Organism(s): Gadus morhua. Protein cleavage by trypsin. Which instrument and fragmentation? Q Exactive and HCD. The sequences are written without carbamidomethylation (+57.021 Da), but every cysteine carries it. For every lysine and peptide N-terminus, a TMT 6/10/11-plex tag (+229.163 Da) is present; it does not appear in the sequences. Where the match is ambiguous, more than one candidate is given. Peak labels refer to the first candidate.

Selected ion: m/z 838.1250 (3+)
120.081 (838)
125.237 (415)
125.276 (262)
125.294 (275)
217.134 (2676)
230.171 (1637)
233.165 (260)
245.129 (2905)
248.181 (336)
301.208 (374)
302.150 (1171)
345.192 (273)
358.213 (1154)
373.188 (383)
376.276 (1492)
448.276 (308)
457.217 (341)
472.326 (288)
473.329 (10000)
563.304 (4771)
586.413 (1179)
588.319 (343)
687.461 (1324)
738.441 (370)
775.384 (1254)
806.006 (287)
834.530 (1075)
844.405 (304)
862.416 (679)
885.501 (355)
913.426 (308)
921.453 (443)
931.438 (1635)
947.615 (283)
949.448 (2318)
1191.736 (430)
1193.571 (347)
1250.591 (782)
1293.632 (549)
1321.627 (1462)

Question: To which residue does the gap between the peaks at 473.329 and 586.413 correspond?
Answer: The two peaks differ by 113.084; this matches leucine or isoleucine (L/I), residue mass 113.084.

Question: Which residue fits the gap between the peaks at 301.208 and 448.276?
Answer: Subtraction gives 147.068, which matches the residue mass of phenylalanine (F) (147.068).

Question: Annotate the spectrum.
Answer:
m/z 376.28: y1 +K
m/z 473.33: y2 +P
m/z 586.41: y3 +L
m/z 687.46: y4 +T
m/z 834.53: y5 +F
m/z 947.62: y6 +L
m/z 1191.74: y8 +PF
m/z 301.21: b1 +A
m/z 448.28: b2 +F
m/z 563.30: b3 +D
m/z 775.38: b5 +PD
m/z 862.42: b6 +S
m/z 949.45: b7 +S
m/z 1193.57: b9 +PF
m/z 1250.59: b10 +G
m/z 1321.63: b11 +A
m/z 844.41: b6-H2O
m/z 931.44: b7-H2O
m/z 921.45: a7
m/z 1293.63: a11
m/z 217.13: int(PF-CO)
m/z 245.13: int(PF)
m/z 302.15: int(PFG)
m/z 358.21: int(PFL)
m/z 373.19: int(PFGA)
m/z 120.08: Imm-F
m/z 230.17: cleaved tag

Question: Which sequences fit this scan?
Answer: {"AFDPDSSPFGAPFLFTLPK": 0.99}

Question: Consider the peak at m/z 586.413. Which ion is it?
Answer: m/z 586.413 is assigned as y3, that is, the last 3 residues (LPK), charge 1+.